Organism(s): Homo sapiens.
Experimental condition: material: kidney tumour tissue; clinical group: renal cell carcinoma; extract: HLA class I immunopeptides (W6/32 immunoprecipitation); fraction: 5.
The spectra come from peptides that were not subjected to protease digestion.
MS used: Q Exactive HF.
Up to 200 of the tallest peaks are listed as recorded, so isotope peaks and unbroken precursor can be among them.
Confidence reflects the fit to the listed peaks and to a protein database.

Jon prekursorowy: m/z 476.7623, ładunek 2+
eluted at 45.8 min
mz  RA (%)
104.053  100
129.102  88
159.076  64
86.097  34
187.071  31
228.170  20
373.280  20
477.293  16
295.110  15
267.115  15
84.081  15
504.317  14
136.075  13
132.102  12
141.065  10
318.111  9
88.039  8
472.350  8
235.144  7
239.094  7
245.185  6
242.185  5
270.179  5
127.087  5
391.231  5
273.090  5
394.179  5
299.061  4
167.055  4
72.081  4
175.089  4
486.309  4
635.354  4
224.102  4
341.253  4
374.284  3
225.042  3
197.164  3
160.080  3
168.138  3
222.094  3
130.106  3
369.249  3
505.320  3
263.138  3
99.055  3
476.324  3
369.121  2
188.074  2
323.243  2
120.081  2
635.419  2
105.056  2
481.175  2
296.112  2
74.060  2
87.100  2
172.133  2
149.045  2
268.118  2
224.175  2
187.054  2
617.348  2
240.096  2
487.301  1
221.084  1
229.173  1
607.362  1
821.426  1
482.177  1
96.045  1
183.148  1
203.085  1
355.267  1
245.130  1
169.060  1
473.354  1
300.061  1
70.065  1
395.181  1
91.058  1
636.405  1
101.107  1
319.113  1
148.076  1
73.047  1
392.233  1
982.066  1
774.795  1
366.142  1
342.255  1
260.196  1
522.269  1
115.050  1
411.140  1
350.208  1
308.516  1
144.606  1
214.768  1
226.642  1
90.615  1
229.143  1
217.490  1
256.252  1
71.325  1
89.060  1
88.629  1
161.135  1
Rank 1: DAMYVKLI (0.99)
Formula: C44H73N9O12S
Share of listed intensity explained: 66%
Cleavages seen: 6 of 7
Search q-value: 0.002
From protein: Elongin-C (ELOC, Q15369)
Position in protein: 15-22
Species: Homo sapiens
Precursor neutral mass: 951.510 Da
What each peak is: 132.10 y1 +I | 245.19 y2 +L | 373.28 y3 +K | 472.35 y4 +V | 187.07 b2 +DA | 318.11 b3 +M | 481.18 b4 +Y | 821.43 b7 +VKL | 355.27 y3-H2O | 169.06 b2-H2O | 88.04 a1 | 159.08 a2 | 175.09 int(AM-CO) | 203.09 int(AM) | 228.17 int(VK) | 235.14 int(YV-CO) | 242.19 int(KL) | 263.14 int(YV) | 267.12 int(MY-CO) | 295.11 int(MY) | 341.25 int(VKL) | 391.23 int(YVK) | 394.18 int(MYV) | 504.32 int(YVKL) | 72.08 immonium V | 84.08 immonium K-NH3 | 86.10 immonium L/I | 101.11 immonium K | 104.05 immonium M | 136.08 immonium Y | 87.10 immonium L/I isotope | 105.06 immonium M isotope | 160.08 a2 isotope | 188.07 b2 isotope | 229.17 int(VK) isotope | 268.12 int(MY-CO) isotope | 296.11 int(MY) isotope | 319.11 b3 isotope | 342.26 int(VKL) isotope | 374.28 y3 isotope | 392.23 int(YVK) isotope | 395.18 int(MYV) isotope | 473.35 y4 isotope | 505.32 int(YVKL) isotope